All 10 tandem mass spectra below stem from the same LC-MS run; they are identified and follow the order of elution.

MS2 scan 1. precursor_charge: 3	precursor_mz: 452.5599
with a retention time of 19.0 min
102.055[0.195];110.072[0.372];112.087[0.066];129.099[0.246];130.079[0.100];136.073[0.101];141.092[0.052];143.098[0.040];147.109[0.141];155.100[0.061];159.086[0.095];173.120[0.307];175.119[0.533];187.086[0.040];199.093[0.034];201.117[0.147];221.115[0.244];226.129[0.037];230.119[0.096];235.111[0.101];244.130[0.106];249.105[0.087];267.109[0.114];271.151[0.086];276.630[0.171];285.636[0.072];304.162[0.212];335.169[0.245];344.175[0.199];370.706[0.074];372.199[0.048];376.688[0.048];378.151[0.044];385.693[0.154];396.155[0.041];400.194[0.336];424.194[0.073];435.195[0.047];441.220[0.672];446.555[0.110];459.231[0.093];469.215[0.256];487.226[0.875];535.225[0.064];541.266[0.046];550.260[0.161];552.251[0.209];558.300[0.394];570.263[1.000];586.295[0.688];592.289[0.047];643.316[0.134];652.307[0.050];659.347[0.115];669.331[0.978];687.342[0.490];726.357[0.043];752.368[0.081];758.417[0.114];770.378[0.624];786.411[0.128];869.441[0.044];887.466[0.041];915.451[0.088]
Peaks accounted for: y1 +R 175.119 | y2 +E 304.162 | y3 +H 441.220 | y3^2 221.115 | y4 +E 570.263 | y4^2 285.636 | y5 +V 669.331 | y5^2 335.169 | y6 +T 770.378 | y6^2 385.693 | y7 +V 869.441 | b2 +RN 271.151 | b3 +E 400.194 | b4 +S 487.226 | b5 +V 586.295 | b6 +T 687.342 | b6^2 344.175 | b7 +V 786.411 | b8 +E 915.451 | y3-NH3 424.194 | y4-H2O 552.251 | y4-H2O^2 276.630 | y5-NH3 652.307 | y6-H2O 752.368 | y6-H2O^2 376.688 | b4-H2O 469.215 | b4-H2O^2 235.111 | a3 372.199 | a4 459.231 | a5 558.300 | a6 659.347 | a7 758.417 | precursor-H2O^3 446.555 | internal EH 267.109 | immonium E 102.055 | immonium H 110.072 | immonium R-NH3 112.087
Match: RNESVTVEHER
How sure: 99%
Mods: none
Precursor error: -0.8 ppm
Share of listed intensity explained: 81%
Precursor neutral mass: 1354.658 Da

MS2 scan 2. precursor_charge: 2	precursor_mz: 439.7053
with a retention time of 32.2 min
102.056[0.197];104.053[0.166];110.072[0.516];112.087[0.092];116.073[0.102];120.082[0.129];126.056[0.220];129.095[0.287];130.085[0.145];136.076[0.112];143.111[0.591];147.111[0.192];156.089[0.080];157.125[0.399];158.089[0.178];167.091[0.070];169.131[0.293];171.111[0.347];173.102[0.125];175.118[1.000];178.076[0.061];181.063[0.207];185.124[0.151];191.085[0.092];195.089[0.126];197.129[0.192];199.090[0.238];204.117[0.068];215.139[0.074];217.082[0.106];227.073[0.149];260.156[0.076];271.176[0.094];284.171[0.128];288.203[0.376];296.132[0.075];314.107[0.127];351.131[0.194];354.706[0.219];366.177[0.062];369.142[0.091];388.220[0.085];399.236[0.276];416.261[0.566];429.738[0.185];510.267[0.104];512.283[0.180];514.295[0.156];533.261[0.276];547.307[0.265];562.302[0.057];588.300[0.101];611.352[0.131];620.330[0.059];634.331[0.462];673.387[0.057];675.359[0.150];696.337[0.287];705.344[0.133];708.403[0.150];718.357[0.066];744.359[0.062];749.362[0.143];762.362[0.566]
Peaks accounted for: y1 +R 175.118 | y2 +L 288.203 | y3 +Q 416.261 | y4 +M 547.307 | y5 +S 634.331 | y6 +D 749.362 | y2-NH3 271.176 | y3-NH3 399.236 | y6-H2O^2 366.177 | a1 102.056 | a2 217.082 | immonium M 104.053 | immonium R-NH3 112.087
Match: EDSMQLR
How sure: 99%
Mods: none
Precursor error: -0.4 ppm
Share of listed intensity explained: 30%
Precursor neutral mass: 877.396 Da

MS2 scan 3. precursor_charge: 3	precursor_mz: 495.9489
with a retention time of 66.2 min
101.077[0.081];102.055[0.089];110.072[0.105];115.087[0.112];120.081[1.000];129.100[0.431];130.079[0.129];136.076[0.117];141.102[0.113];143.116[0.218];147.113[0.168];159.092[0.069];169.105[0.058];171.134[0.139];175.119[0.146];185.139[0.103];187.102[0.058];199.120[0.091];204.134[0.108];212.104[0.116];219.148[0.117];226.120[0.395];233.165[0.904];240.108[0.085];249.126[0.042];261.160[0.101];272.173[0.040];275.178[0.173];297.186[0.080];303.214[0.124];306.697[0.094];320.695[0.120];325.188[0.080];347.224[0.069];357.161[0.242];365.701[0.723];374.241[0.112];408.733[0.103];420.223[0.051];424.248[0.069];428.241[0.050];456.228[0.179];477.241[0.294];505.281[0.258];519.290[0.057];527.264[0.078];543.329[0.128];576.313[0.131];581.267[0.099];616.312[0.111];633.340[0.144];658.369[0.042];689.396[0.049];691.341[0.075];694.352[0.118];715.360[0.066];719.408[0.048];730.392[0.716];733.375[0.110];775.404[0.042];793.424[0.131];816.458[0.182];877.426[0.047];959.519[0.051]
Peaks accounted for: y1 +K 147.113 | y6 733.375 | b5 543.329 | b6^2 +P 320.695 | y6-H2O 715.360 | a2 219.148 | immonium E 102.055 | immonium F 120.081
Match: FVKPAPIEQELSK
How sure: 90%
Mods: none
Precursor error: +0.7 ppm
Share of listed intensity explained: 17%
Precursor neutral mass: 1484.825 Da

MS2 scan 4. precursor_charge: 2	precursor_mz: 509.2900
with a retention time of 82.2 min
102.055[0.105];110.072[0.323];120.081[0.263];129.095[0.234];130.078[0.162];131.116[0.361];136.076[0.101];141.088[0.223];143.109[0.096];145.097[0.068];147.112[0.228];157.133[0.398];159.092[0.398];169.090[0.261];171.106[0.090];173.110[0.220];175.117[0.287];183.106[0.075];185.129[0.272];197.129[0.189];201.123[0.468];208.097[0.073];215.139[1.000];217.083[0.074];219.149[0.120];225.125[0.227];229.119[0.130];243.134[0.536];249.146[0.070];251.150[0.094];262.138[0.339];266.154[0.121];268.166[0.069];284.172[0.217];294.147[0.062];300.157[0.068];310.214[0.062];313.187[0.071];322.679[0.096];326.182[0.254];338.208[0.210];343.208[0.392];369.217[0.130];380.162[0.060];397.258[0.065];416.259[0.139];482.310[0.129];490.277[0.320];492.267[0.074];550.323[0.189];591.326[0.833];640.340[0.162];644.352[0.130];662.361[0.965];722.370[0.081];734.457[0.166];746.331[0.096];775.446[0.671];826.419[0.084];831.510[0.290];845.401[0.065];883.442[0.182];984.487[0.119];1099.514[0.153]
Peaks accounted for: y1 +R 175.117 | y3 +PA 343.208 | y4 +F 490.277 | y5 +T 591.326 | y6 +A 662.361 | y7 +L 775.446 | b2 +EL 243.134 | y3-NH3 326.182 | y6-H2O 644.352 | y6-H2O^2 322.679 | b2-H2O 225.125 | b3-H2O 338.208 | a1 102.055 | a2 215.139 | internal LA-CO 157.133 | internal LA 185.129 | immonium F 120.081
Match: ELLATFPAR
How sure: 99%
Mods: none
Precursor error: -0.0 ppm
Share of listed intensity explained: 49%
Precursor neutral mass: 1016.565 Da

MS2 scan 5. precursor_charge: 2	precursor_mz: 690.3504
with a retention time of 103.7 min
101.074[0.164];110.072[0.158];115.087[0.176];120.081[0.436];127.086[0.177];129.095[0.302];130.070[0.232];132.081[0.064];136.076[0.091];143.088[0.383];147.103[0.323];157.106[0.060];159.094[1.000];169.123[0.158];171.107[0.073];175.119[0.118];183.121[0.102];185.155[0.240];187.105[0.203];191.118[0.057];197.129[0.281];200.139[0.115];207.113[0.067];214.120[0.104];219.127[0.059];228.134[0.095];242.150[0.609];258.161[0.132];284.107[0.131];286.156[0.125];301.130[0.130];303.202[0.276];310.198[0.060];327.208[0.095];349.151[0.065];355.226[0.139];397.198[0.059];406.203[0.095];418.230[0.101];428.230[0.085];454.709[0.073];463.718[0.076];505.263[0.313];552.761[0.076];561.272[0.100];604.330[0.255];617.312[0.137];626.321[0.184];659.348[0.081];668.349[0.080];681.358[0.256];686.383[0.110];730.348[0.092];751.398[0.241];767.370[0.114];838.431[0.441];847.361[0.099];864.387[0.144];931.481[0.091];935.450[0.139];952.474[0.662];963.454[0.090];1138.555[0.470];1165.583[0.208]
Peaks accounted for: y3 +GVK 303.202 | y4 +D 418.230 | y5 +S 505.263 | y6 +V 604.330 | y7 +F 751.398 | y8 +S 838.431 | y9 +N 952.474 | y10 +W 1138.555 | b3 +AAV 242.150 | b4 +W 428.230 | y9-NH3 935.450 | y10-NH3^2 561.272 | a2 115.087 | internal VW-CO 258.161 | internal VW 286.156 | internal WN 301.130 | internal NSF 349.151 | immonium F 120.081 | immonium W 159.094
Match: AAVWNSFVSDGVK
How sure: 99%
Mods: none
Precursor error: -1.4 ppm
Share of listed intensity explained: 48%
Precursor neutral mass: 1378.686 Da

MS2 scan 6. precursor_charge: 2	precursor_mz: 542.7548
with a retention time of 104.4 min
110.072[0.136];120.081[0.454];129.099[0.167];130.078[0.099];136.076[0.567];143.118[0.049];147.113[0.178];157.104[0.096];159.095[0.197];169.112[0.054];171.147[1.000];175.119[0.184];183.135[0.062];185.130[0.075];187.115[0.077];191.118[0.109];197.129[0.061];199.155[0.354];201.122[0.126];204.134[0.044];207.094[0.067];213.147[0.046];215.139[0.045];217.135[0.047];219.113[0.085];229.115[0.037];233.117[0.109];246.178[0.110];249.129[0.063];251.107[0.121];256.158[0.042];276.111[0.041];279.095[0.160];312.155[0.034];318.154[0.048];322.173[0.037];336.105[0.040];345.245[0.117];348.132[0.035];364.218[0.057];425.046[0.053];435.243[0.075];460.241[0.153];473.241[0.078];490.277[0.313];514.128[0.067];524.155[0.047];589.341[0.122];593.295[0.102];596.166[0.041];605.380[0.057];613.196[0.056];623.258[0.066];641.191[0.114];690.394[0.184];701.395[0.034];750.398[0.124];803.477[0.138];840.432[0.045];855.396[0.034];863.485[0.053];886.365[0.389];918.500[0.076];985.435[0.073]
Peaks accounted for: y1 +K 147.113 | y2 +V 246.178 | y8 886.365 | y9 +V 985.435 | b6 641.191 | a2 171.147 | a6 613.196 | internal SC[Methylthio]V 336.105
Match: VVGC[Methylthio]SC[Methylthio]VVVK
How sure: 99%
Mods: methylthio (MMTS) blocking on C4 and methylthio (MMTS) blocking on C6
Precursor error: +0.1 ppm
Share of listed intensity explained: 25%
Precursor neutral mass: 1083.495 Da

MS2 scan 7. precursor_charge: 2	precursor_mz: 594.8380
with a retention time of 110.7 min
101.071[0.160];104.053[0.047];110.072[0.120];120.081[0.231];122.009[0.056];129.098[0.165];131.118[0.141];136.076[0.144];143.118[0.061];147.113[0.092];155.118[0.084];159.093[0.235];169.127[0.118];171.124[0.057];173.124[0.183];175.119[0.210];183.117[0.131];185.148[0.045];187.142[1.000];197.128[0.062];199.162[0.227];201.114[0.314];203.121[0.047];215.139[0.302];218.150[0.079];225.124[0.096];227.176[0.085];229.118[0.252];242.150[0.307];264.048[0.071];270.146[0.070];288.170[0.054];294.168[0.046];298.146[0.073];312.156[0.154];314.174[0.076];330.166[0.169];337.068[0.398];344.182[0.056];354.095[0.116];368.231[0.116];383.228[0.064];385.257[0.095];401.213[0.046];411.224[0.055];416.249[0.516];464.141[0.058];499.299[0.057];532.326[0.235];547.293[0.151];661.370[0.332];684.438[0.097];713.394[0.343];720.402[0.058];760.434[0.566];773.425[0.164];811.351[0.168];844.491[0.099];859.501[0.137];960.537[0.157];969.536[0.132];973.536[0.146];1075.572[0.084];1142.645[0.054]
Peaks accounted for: y1 +R 175.119 | y3 +PI 385.257 | y4 +F 532.326 | y5 +E 661.370 | y6 +V 760.434 | y7 +V 859.501 | y9 +DT 1075.572 | b2 +LD 229.118 | b3 +T 330.166 | y3-NH3 368.231 | b3-H2O 312.156 | b4-H2O 411.224 | immonium F 120.081
Match: LDTVVEFPIR
How sure: 90%
Mods: none
Precursor error: +5.4 ppm
Share of listed intensity explained: 26%
Precursor neutral mass: 1187.661 Da

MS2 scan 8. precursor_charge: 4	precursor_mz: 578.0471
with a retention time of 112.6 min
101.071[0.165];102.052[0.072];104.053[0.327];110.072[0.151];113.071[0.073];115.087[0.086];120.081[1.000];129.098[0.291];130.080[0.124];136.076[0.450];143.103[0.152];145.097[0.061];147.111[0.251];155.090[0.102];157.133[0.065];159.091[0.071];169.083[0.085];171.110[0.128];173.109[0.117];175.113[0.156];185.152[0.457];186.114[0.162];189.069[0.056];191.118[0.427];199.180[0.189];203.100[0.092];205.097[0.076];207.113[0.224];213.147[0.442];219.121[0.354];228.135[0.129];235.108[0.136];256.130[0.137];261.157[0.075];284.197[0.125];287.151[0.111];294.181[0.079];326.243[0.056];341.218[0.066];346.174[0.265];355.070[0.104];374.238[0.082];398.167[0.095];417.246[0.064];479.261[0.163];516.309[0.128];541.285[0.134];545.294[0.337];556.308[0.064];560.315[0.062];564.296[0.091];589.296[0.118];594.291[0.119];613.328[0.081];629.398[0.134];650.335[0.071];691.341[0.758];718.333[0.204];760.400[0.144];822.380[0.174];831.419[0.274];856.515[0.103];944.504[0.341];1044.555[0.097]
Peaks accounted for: y1 +K 147.111 | y2 +F 294.181 | y4 +GQ 479.261 | y5 +D 594.291 | y6 +P 691.341 | y6^2 346.174 | y7 +M 822.380 | b10 1044.555 | b11-H2O^2 564.296 | b13-H2O^2 650.335 | a2 191.118 | internal PDGQ 398.167 | immonium Q 101.071 | immonium M 104.053 | immonium F 120.081
Match: AFIGKPAPDFTATAVMPDGQFK
How sure: 90%
Mods: none
Precursor error: +1.3 ppm
Share of listed intensity explained: 35%
Precursor neutral mass: 2308.159 Da

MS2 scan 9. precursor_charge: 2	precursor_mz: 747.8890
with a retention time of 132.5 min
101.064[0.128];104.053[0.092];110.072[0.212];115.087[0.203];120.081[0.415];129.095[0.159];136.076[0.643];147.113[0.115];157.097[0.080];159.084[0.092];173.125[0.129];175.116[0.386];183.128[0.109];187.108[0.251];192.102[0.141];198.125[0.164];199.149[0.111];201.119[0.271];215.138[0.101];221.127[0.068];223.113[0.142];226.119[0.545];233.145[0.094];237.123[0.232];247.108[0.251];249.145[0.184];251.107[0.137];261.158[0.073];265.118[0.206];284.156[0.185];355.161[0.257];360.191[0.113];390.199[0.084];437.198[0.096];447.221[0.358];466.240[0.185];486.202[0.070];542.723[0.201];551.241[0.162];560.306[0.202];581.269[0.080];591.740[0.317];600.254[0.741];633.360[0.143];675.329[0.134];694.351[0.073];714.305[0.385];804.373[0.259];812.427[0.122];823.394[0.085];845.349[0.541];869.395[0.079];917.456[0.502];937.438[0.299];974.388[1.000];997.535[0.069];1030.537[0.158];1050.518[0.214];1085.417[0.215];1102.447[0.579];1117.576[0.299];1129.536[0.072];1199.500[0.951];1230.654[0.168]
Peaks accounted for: y1 +K 147.113 | y4 +GGE 390.199 | y5 +G 447.221 | y6 +I 560.306 | y7 +D 675.329 | y8 +E 804.373 | y9 +L 917.456 | y10 +I 1030.537 | y11 +S 1117.576 | y12 +L 1230.654 | b2 +YT 265.118 | b2-H2O 247.108 | b3-H2O 360.191 | a2 237.123 | immonium Y 136.076
Match: YTLSILEDIGGGEK
How sure: 99%
Mods: none
Precursor error: +1.4 ppm
Share of listed intensity explained: 25%
Precursor neutral mass: 1493.763 Da

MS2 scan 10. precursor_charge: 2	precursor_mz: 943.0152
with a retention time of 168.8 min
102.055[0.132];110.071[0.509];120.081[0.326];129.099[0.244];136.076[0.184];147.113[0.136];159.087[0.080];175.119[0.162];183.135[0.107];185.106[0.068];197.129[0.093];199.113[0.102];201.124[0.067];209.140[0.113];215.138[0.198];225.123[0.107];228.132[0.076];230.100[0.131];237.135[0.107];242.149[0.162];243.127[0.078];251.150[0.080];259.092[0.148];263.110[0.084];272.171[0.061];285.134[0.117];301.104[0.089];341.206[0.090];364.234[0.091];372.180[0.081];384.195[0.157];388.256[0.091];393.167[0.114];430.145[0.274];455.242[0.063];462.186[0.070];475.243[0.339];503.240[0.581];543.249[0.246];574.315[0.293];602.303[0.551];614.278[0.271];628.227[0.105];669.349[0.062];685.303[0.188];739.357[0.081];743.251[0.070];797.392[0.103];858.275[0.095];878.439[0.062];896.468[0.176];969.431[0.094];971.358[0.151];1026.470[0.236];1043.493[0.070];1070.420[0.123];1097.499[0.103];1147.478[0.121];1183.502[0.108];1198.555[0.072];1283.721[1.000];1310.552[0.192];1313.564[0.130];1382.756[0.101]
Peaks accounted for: y1 +K 147.113 | y3 +LQ 388.256 | y12 1283.721 | b4 503.240 | b5 +V 602.303 | a4 475.243 | a5 574.315 | internal AGV 228.132 | internal LAG 242.149 | internal AFHV 455.242 | internal PSLEEL 669.349 | immonium E 102.055 | immonium H 110.071 | immonium F 120.081
Match: FAFHVPSLEELAGVLQK
How sure: 90%
Mods: none
Precursor error: +0.7 ppm
Share of listed intensity explained: 41%
Precursor neutral mass: 1884.016 Da

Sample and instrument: Species of origin: Gallus gallus. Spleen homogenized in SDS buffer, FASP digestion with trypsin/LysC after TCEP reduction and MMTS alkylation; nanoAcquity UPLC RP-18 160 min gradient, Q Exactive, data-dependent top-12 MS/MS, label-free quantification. Recorded for this sample: strain: specific-pathogen-free White Leghorn; material: spleen; time: 4 days post-infection. Digestion was done with trypsin. The experiment used Q Exactive as its mass spectrometer.